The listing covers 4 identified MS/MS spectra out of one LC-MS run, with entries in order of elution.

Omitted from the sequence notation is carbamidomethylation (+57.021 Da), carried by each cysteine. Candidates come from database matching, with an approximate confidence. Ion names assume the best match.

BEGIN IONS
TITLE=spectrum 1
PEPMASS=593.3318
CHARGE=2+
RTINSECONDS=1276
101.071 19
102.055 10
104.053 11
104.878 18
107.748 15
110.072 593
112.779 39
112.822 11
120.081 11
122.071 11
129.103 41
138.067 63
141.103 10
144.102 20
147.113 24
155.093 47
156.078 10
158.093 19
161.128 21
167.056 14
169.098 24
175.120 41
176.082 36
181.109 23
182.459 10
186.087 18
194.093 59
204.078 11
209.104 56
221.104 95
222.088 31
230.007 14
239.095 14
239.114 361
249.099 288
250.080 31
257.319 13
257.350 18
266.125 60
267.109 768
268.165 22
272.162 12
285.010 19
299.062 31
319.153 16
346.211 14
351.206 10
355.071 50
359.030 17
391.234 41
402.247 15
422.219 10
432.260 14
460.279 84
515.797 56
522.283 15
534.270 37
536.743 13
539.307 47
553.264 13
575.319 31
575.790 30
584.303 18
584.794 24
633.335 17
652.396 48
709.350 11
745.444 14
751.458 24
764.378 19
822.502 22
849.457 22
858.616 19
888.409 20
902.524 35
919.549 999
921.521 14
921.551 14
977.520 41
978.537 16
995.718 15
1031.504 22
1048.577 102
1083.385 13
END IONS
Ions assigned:
  102.055 E immonium
  110.072 H immonium
  141.103 int. PA-28
  158.093 y(1)-17
  169.098 int. PA
  175.120 y(1)
  239.114 a(2)
  249.099 b(2)-18
  267.109 b(2)
  268.165 int. PAV
  402.247 y(3)
  460.279 y(8)^2
  515.797 y(9)-18^2
  522.283 y(4)-17
  534.270 b(5)
  539.307 y(4)
  652.396 y(5)
  751.458 y(6)
  822.502 y(7)
  902.524 y(8)-17
  919.549 y(8)
First choice: HEPAVLHNLR, 99%
Bond coverage: 7 of 9

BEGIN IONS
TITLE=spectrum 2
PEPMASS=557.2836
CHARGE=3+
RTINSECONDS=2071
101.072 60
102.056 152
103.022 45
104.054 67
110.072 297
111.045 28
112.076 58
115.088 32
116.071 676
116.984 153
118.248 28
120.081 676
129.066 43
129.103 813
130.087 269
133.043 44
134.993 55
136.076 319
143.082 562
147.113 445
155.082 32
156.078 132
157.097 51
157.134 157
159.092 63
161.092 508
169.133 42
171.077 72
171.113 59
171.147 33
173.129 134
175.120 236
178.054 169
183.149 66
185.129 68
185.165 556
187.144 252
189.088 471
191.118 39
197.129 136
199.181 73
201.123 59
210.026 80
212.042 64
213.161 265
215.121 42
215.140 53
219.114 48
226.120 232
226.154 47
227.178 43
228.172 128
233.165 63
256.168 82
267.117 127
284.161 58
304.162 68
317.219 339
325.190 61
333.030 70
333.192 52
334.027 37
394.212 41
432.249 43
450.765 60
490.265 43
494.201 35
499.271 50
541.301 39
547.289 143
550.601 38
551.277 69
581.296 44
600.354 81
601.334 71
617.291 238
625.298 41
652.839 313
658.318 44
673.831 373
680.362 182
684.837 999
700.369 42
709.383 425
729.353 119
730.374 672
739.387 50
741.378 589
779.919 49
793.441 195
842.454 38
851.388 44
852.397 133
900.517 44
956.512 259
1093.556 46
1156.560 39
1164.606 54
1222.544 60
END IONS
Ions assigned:
  104.054 M immonium
  110.072 H immonium
  120.081 F immonium
  129.103 y(1)-18
  130.087 y(1)-17
  136.076 Y immonium
  147.113 y(1)
  161.092 a(2)
  171.077 b(2)-18
  189.088 b(2)
  284.161 b(3)-18
  317.219 y(3)
  432.249 y(4)
  547.289 y(9)^2
  551.277 precursor-18^3
  652.839 y(12)-64^2
  680.362 y(6)
  684.837 y(12)^2
  709.383 y(13)-64^2
  741.378 y(13)^2
  793.441 y(7)
  956.512 y(8)
  1164.606 y(10)
First choice: STIGM[Oxidation]AHYLTFDGLK, 99%
Bond coverage: 10 of 14

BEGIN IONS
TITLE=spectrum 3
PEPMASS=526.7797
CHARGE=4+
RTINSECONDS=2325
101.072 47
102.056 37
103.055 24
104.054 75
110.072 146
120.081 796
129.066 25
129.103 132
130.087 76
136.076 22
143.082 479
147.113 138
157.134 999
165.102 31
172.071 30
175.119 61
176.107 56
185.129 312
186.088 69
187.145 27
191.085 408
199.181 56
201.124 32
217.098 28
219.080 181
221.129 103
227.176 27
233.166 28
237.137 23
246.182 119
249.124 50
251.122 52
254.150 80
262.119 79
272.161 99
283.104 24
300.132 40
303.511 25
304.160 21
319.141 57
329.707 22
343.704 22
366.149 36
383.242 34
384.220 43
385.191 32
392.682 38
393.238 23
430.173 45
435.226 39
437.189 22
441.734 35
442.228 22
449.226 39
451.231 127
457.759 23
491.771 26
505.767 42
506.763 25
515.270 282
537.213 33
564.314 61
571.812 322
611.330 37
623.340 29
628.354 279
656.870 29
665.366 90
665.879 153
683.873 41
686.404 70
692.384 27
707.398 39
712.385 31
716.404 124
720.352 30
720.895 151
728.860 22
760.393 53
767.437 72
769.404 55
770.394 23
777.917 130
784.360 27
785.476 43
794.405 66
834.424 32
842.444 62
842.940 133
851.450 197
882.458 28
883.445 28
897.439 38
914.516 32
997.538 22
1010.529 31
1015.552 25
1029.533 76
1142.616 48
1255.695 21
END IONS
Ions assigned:
  101.072 Q immonium
  104.054 M immonium
  110.072 H immonium
  120.081 F immonium
  129.103 y(1)-18
  130.087 y(1)-17
  147.113 y(1)
  157.134 a(2)
  172.071 int. NG
  185.129 b(2)
  186.088 int. GQ
  191.085 int. SM-28
  199.181 int. LL-28
  201.124 int. IS
  219.080 int. SM
  227.176 int. LL
  237.137 int. HV
  246.182 y(2)
  254.150 b(3)-18
  262.119 int. FN
  272.161 b(3)
  300.132 int. NGQ
  319.141 int. FNG
  366.149 int. SMF
  383.242 y(3)
  384.220 y(6)^2
  385.191 b(4)-18
  441.734 y(7)^2
  515.270 y(8)^2
  571.812 y(9)^2
  611.330 y(5)
  628.354 y(10)^2
  683.873 y(11)-17^2
  692.384 y(11)^2
  712.385 y(12)-17^2
  720.895 y(12)^2
  767.437 y(6)
  769.404 y(13)-17^2
  777.917 y(13)^2
  842.444 y(14)-18^2
  842.940 y(14)-17^2
  851.450 y(14)^2
  882.458 y(7)
  1029.533 y(8)
  1142.616 y(9)
  1255.695 y(10)
First choice: AISMFNGQLLFDRPMHVK, 99%
Bond coverage: 15 of 17

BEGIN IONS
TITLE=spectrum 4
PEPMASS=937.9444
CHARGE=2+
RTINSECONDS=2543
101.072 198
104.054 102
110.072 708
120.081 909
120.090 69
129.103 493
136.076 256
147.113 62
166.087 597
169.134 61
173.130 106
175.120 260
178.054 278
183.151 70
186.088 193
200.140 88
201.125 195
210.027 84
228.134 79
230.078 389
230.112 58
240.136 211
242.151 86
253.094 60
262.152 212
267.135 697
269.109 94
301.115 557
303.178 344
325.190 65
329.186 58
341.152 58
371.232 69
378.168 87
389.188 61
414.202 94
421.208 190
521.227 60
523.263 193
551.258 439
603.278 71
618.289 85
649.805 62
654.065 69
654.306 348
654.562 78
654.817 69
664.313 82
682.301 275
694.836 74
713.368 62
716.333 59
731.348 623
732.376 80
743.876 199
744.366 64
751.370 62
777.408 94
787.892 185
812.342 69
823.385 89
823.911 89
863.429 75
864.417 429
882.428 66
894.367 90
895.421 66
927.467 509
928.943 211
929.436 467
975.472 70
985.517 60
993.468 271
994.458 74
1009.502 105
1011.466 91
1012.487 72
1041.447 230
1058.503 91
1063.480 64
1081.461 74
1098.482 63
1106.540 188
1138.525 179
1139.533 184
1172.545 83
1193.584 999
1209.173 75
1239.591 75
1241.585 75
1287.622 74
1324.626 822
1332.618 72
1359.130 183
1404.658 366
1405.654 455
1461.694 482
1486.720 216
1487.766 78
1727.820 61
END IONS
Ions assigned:
  104.054 M immonium
  110.072 H immonium
  173.130 int. SL-28
  175.120 y(1)
  201.125 int. SL
  230.078 b(2)
  262.152 y(2)
  269.109 int. HM
  301.115 b(3)
  414.202 b(4)
  523.263 a(5)
  551.258 b(5)
  654.306 a(6)
  664.313 y(5)
  682.301 b(6)
  731.348 y(12)^2
  777.408 y(6)
  787.892 y(13)^2
  864.417 y(7)
  882.428 b(8)
  928.943 precursor-18^2
  929.436 precursor-17^2
  975.472 y(8)-18
  993.468 y(8)
  1011.466 b(9)
  1081.461 b(10)-17
  1098.482 b(10)
  1106.540 y(9)
  1193.584 y(10)
  1324.626 y(11)
  1461.694 y(12)
First choice: NDALHMSLESLICESR, 99%
Bond coverage: 12 of 15

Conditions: The sample was taken from Homo sapiens. The sample: strain: HUVEC; material: endothelial cell lysate immunoprecipitate; treatment: VEGF; time: 60 min; method: nanoLC-MS/MS Q Exactive, label-free DDA. Method used for fragmentation: HCD.